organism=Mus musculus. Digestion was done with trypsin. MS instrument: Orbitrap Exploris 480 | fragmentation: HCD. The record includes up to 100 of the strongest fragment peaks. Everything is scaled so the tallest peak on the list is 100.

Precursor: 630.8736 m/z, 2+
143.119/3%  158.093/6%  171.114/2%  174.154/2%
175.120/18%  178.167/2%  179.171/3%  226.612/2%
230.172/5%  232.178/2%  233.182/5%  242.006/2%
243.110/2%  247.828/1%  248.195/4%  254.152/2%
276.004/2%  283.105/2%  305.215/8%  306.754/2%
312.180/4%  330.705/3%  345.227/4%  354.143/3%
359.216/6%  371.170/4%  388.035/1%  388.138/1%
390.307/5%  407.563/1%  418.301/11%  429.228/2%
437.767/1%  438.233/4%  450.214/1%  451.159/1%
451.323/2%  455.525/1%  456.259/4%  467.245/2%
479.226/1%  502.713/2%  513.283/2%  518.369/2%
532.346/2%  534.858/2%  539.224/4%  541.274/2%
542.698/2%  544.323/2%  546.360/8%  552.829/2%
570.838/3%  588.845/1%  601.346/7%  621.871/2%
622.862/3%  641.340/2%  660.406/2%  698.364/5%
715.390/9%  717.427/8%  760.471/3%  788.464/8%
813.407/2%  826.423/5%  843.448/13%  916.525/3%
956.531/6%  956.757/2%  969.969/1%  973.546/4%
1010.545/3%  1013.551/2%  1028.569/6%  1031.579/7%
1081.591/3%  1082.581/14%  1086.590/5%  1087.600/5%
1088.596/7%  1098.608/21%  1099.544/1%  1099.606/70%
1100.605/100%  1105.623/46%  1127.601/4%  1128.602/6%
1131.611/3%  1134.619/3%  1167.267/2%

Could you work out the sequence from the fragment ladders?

Precursor at m/z 630.8736 and 2+, hence neutral mass 1259.733 Da.

Reading the y ions from the C-terminus, with water plus a proton (19.018) as the start:
y1 175.120: +156.102 = R
y3 345.227: +170.107 = a gap that may be A + V, or G + L/I (this step gives no order)
y5 544.323: +199.096 = a gap that may be A + Q (this step gives no order)
y6 601.346: +57.023 = G
y7 715.390: +114.044 = N
y8 843.448: +128.058 = Q
Interval from the last y ion to the full peptide (MH+): 417.29 = L/I with the terminal +304.21

The b series is read from the N-terminus and starts from a proton (1.007):
b1 418.301: +417.294 = L/I with the terminal +304.21
b2 546.360: +128.059 = Q
b3 660.406: +114.046 = N
b4 717.427: +57.021 = G
b5 788.464: +71.037 = A
b6 916.525: +128.061 = Q
b7 973.546: +57.021 = G
What remains between the final b ion and the whole peptide (MH+, less water)? 269.18 = a gap that may be L/I + R (this step gives no order)

The complement of y 175.120 lies 113.08 from b 973.546: L/I

We match the spectrum to (tmtpro)-IQNGAQGIR, calculated mass 1259.727 Da. The mass differences alone cannot distinguish L from I.

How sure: firm
Marked peaks: 158.093 [y1-NH3], 175.120 [y1], 243.110 [int. NGA], 305.215 [intact tag], 345.227 [y3], 371.170 [int. QNGA], 390.307 [a1], 418.301 [b1], 456.259 [y4-NH3], 518.369 [a2], 544.323 [y5], 546.360 [b2], 601.346 [y6], 621.871 [p-H2O(2+)], 660.406 [b3], 698.364 [y7-NH3], 715.390 [y7], 717.427 [b4], 760.471 [a5], 788.464 [b5], 826.423 [y8-NH3], 843.448 [y8], 916.525 [b6], 973.546 [b7]